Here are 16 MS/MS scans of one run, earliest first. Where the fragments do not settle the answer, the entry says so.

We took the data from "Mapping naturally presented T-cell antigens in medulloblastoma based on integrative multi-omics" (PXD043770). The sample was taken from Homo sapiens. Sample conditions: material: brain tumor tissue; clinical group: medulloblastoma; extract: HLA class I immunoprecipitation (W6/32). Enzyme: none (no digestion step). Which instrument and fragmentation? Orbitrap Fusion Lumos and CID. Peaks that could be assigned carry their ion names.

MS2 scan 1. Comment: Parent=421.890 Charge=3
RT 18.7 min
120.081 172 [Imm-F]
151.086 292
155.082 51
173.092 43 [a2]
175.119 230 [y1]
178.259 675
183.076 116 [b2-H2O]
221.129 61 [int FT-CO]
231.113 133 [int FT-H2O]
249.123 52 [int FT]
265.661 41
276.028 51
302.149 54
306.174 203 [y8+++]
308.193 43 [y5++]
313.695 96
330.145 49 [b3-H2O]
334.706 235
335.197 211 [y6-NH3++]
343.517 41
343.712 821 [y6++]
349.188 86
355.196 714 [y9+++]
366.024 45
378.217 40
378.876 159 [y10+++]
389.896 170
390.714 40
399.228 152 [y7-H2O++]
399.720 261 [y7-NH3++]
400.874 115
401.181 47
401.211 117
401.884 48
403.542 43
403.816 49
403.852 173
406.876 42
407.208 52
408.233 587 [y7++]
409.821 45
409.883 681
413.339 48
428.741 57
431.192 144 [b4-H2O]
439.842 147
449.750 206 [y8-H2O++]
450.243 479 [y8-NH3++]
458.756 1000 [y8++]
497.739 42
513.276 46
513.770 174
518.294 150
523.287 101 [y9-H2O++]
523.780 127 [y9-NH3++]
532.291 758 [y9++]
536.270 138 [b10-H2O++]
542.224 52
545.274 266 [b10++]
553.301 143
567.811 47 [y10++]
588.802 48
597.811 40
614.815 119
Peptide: EAFTEARGARR
Conf.: confident
Bond coverage: 7 of 10; Organism: Homo sapiens; Neutral mass: 1262.648 Da

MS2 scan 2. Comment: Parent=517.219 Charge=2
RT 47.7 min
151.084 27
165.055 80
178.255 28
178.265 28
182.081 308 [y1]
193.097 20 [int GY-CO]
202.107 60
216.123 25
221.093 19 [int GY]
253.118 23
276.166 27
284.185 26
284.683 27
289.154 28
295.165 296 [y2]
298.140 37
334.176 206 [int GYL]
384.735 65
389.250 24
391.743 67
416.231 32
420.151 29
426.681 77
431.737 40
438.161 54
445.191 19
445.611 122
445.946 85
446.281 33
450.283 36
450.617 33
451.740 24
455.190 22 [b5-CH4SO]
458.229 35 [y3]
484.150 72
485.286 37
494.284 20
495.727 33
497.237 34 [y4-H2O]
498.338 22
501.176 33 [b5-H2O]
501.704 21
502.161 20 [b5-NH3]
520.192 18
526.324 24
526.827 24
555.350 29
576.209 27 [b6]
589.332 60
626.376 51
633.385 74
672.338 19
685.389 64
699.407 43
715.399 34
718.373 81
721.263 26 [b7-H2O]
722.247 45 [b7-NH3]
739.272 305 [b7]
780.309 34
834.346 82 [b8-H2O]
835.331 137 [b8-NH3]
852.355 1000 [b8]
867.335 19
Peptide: AM(+15.99)NGEGYLY
Conf.: fairly confident
Bond coverage: 3 of 8; Neutral mass: 1032.423 Da

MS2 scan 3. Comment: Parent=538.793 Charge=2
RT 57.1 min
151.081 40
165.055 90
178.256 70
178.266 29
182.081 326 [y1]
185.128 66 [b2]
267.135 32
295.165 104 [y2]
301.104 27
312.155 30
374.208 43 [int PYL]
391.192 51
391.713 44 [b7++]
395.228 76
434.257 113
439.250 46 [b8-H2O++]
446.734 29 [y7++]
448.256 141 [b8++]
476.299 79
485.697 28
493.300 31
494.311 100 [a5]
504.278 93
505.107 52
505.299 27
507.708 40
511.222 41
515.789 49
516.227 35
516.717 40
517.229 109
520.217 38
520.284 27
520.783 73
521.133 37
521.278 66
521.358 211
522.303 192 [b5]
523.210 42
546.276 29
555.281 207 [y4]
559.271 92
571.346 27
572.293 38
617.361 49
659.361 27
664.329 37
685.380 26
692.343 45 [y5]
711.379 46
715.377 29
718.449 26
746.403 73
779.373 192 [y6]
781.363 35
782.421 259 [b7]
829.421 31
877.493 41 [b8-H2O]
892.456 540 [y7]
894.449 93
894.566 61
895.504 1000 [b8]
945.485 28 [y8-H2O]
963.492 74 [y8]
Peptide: LALSHPYLY
Conf.: confident
Bond coverage: 7 of 8; Organism: Homo sapiens; Neutral mass: 1075.571 Da

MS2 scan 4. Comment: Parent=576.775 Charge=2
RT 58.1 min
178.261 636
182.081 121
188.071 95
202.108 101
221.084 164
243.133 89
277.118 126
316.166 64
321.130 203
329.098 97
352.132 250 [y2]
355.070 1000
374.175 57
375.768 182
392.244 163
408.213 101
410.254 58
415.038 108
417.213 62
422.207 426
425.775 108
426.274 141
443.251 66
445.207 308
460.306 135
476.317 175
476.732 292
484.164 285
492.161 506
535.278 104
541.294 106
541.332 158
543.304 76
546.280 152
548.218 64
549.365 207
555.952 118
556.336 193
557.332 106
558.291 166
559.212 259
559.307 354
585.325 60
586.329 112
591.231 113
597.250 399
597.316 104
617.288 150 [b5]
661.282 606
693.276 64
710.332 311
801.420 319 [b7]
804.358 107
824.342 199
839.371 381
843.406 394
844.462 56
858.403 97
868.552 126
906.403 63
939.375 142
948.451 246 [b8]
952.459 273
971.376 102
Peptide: MEKVEAIM(+15.99)W
Conf.: fairly confident
Bond coverage: 3 of 8; Organism: Homo sapiens; Neutral mass: 1151.535 Da

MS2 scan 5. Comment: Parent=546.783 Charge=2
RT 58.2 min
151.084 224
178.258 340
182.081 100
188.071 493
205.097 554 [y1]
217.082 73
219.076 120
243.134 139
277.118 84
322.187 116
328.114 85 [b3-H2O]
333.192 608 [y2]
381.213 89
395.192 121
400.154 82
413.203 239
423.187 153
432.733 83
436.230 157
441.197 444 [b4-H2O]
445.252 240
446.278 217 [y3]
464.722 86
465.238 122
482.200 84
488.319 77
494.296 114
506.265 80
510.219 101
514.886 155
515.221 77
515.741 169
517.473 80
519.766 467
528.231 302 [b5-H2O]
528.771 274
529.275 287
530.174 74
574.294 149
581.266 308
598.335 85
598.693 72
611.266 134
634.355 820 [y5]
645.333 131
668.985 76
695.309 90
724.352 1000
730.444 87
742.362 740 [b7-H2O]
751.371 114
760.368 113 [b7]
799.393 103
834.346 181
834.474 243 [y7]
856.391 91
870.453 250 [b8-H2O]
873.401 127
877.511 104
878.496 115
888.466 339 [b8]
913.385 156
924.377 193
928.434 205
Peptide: EESLSTLKW
Conf.: confident
Bond coverage: 5 of 8; Organism: Homo sapiens; Neutral mass: 1091.551 Da

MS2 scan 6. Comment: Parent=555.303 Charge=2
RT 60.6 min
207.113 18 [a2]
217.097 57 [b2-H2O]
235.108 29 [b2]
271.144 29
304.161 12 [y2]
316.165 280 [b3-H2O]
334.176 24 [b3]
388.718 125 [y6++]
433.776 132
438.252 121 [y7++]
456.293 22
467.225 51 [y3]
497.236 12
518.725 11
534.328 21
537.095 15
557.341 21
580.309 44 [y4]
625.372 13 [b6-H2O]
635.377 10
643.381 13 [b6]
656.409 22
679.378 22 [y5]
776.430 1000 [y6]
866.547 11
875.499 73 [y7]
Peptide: FSVPVIYER
Conf.: confident
Bond coverage: 6 of 8; Organism: Homo sapiens; Neutral mass: 1108.591 Da

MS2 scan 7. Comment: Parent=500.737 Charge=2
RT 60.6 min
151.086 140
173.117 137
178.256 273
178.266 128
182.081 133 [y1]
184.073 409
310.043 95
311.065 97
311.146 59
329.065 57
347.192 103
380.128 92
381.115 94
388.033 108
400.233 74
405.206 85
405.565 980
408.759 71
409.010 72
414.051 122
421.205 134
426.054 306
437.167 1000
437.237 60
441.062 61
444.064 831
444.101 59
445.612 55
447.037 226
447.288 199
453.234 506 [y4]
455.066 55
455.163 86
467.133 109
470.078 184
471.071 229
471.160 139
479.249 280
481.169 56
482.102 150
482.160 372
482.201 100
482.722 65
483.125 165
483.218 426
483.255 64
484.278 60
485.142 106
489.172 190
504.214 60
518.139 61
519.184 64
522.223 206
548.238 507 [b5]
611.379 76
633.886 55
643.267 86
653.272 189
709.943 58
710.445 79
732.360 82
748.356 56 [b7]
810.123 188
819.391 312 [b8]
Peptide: VSM(+15.99)DVSLAY
Conf.: tentative
Close rivals: SM(+15.99)SSLPLSY [doubtful]
Neutral mass: 999.459 Da

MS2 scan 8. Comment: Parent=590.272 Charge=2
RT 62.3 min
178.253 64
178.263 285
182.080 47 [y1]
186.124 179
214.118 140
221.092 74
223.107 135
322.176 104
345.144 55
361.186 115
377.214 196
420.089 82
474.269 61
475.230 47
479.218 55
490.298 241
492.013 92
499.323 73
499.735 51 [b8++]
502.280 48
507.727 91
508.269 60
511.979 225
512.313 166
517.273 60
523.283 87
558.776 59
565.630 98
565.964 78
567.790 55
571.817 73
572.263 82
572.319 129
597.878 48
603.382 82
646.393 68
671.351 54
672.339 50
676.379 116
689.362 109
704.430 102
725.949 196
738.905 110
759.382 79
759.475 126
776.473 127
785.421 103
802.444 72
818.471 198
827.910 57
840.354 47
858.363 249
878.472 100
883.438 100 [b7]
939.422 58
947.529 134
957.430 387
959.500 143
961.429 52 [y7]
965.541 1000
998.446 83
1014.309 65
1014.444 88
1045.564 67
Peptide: AFKEM(+15.99)FLDY
Conf.: leaning
Neutral mass: 1178.529 Da
Apparently also in the isolation window: NVFNTILTTR (2+), giving 214.12: b2, 361.19: b3, 377.21: y3, 475.23: b4, 490.30: y4, 603.38: y5, 689.36: b6, 704.43: y6, 802.44: b7, 818.47: y7, 965.54: y8

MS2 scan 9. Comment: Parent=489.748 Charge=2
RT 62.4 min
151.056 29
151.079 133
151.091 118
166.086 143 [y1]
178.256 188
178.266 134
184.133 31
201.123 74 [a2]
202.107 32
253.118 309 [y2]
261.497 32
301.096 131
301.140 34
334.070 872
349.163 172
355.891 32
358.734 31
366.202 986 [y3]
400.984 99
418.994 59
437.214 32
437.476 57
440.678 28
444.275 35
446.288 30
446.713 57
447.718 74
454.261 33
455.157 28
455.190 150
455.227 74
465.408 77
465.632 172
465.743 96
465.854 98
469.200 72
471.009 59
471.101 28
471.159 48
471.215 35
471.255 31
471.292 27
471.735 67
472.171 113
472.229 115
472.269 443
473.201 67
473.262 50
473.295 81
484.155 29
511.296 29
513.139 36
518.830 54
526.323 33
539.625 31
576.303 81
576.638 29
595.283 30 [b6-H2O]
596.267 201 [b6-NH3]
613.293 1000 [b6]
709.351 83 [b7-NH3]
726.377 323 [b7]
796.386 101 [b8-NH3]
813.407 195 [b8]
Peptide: VENNGVLSF
Conf.: fairly confident
Close rivals: QQENIISF [doubtful]
Bond coverage: 3 of 8; Organism: Homo sapiens; Neutral mass: 977.481 Da

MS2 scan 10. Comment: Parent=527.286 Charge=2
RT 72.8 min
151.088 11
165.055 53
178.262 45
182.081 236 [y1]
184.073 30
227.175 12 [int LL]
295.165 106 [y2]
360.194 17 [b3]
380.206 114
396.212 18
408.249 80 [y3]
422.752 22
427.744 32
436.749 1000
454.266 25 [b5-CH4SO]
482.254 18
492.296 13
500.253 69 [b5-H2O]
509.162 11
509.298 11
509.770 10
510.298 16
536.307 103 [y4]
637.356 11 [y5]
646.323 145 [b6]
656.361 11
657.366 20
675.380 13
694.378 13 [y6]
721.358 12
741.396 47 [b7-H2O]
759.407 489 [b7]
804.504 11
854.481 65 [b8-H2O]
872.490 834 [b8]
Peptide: VM(+15.99)LGTQLLY
Conf.: confident
Bond coverage: 6 of 8; Neutral mass: 1052.557 Da

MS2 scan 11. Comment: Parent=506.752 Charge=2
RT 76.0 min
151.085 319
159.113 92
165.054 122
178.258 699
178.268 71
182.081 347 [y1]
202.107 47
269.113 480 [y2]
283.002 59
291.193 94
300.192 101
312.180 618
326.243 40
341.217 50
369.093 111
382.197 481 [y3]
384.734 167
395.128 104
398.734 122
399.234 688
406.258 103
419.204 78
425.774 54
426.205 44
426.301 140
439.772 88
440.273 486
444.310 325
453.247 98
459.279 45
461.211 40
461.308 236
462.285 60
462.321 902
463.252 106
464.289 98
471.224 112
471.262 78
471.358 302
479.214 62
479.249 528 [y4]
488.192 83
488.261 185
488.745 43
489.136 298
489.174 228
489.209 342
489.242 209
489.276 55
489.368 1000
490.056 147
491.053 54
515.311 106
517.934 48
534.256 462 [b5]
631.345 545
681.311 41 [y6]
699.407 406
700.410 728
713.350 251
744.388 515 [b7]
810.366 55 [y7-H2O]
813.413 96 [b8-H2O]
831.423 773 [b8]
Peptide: IAFSDPLSY
Conf.: confident
Bond coverage: 5 of 8; Organism: Homo sapiens; Neutral mass: 1011.489 Da

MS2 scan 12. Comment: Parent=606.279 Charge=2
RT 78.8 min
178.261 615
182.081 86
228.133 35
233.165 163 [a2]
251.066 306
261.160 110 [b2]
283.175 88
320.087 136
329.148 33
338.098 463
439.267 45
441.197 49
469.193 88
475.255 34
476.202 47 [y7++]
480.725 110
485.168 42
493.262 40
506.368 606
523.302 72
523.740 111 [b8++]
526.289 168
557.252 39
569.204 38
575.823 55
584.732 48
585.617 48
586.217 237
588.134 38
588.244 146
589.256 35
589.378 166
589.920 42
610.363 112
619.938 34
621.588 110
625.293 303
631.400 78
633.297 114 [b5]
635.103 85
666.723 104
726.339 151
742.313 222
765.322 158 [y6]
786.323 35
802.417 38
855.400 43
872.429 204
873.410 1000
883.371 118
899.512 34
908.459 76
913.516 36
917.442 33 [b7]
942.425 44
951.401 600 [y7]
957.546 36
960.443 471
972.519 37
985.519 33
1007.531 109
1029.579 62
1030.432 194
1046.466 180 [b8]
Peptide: IFWGEHFEF
Conf.: confident
Bond coverage: 5 of 8; Organism: Homo sapiens; Neutral mass: 1210.543 Da

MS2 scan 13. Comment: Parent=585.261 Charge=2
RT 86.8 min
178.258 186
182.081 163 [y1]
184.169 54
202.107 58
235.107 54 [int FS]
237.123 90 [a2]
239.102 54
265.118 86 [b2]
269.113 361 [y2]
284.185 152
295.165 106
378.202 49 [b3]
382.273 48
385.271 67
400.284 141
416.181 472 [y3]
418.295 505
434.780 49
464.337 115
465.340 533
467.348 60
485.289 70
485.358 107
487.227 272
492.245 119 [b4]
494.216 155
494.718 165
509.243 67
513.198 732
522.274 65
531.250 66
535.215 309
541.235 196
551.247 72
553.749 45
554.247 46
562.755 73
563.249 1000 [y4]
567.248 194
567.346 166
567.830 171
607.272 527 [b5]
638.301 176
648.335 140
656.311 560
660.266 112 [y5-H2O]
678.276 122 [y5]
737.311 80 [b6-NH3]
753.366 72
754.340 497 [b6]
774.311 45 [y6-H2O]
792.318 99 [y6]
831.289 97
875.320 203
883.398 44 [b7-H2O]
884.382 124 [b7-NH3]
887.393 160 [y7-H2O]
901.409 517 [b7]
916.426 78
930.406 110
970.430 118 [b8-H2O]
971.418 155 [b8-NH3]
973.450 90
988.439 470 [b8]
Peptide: TYLNDFFSY
Conf.: confident
Bond coverage: 7 of 8; Organism: Homo sapiens; Neutral mass: 1168.507 Da

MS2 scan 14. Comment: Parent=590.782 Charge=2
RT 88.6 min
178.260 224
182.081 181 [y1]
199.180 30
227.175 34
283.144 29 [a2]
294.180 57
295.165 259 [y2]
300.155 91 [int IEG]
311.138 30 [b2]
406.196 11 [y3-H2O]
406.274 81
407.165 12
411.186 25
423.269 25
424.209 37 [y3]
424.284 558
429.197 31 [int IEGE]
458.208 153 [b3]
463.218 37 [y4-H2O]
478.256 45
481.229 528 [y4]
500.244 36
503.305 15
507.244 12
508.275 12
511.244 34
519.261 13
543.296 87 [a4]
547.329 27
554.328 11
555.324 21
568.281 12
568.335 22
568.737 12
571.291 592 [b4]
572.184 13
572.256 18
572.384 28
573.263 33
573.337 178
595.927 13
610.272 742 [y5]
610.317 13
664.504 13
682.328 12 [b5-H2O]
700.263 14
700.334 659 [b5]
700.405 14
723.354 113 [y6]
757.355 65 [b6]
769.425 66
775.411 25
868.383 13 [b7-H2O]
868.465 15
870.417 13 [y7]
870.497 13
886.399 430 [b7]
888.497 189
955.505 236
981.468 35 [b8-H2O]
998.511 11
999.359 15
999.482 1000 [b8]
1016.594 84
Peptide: YFFIEGELY
Conf.: confident
Bond coverage: 7 of 8; Organism: Homo sapiens; Neutral mass: 1179.549 Da

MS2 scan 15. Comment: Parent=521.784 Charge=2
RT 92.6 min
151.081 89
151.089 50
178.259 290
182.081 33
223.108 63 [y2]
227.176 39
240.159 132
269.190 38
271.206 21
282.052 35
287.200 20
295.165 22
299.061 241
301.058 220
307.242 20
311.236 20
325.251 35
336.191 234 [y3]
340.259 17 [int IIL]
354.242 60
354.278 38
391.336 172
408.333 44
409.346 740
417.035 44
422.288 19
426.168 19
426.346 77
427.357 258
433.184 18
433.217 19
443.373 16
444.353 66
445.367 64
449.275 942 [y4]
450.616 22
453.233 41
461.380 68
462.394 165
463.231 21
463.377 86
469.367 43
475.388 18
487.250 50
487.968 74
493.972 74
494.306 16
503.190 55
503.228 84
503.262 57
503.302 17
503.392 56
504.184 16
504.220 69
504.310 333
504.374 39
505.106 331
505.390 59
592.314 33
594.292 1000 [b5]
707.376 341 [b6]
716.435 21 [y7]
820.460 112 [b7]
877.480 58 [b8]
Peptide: YYPGIILGF
Conf.: confident
Bond coverage: 5 of 8; Organism: Homo sapiens; Neutral mass: 1041.553 Da

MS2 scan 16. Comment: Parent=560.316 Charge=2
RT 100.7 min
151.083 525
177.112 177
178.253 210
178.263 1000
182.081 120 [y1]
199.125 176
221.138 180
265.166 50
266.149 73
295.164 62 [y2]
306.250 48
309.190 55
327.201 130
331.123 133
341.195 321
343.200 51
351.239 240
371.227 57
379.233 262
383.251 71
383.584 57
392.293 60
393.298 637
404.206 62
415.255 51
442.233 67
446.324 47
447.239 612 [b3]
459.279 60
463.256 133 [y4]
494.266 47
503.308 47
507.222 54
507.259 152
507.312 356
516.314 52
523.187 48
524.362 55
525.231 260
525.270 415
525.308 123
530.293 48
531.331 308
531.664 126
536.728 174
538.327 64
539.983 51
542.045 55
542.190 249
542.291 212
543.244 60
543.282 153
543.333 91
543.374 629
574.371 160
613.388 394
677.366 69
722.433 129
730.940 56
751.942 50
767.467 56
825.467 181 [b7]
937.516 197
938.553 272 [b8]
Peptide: IFWLPPAIY
Conf.: fairly confident
Bond coverage: 4 of 8; Organism: Homo sapiens; Neutral mass: 1118.617 Da